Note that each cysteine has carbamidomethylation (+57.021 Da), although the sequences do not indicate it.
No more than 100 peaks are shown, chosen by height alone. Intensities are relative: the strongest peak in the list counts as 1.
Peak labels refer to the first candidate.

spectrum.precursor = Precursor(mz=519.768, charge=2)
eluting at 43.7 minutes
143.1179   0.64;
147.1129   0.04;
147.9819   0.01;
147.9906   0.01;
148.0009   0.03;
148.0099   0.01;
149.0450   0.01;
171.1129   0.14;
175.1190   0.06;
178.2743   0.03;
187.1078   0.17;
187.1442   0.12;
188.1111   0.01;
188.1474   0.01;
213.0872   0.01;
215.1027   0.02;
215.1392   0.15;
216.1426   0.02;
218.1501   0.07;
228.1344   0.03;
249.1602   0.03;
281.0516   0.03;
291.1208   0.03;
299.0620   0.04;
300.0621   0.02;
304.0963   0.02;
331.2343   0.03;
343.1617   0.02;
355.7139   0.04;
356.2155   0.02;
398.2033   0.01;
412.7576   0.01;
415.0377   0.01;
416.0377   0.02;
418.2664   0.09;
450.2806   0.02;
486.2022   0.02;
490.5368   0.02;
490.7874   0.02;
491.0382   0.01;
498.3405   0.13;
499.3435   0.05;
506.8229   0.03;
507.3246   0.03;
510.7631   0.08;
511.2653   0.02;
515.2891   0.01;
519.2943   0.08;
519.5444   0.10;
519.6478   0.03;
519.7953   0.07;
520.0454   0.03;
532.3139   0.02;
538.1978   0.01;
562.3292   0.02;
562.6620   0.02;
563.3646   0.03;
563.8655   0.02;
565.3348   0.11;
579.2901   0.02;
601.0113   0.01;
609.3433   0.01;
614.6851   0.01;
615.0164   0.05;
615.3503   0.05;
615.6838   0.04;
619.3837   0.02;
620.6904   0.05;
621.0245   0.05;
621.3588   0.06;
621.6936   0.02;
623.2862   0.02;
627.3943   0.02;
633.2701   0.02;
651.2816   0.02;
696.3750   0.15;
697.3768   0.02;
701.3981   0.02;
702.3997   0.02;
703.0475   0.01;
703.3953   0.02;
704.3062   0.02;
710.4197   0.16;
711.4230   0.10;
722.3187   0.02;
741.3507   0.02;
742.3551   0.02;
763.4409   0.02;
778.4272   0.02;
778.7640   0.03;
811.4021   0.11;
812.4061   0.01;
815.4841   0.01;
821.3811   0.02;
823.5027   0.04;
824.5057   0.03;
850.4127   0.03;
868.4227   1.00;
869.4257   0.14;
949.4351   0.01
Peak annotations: a2 143.1179; y1 147.1129; b2 171.1129; y2 218.1501; b3 228.1344; internal GDM 304.0963; y3 331.2343; b4 343.1617; y4 418.2664; precursor-H2O^2 510.7631; precursor-H2O^2 iso1 511.2653; y5 565.3348; y6 696.3750; y6 iso1 697.3768; y7 811.4021; y7 iso1 812.4061; b8 821.3811; y8-H2O 850.4127; y8 868.4227; y8 iso1 869.4257
Best match: GLGDMFSLAK 99%
Formula: C46H75N11O14S | Calculated monoisotopic mass: 1037.5216 Da | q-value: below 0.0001

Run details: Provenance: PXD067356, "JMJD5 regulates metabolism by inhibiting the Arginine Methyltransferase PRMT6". Species listed for the study: Homo sapiens and Mus musculus. Recorded for this sample: genotype: JMJD5 wild type. Protein cleavage by trypsin. Mass spectrometer: Orbitrap Fusion Lumos. Fragmentation method: HCD.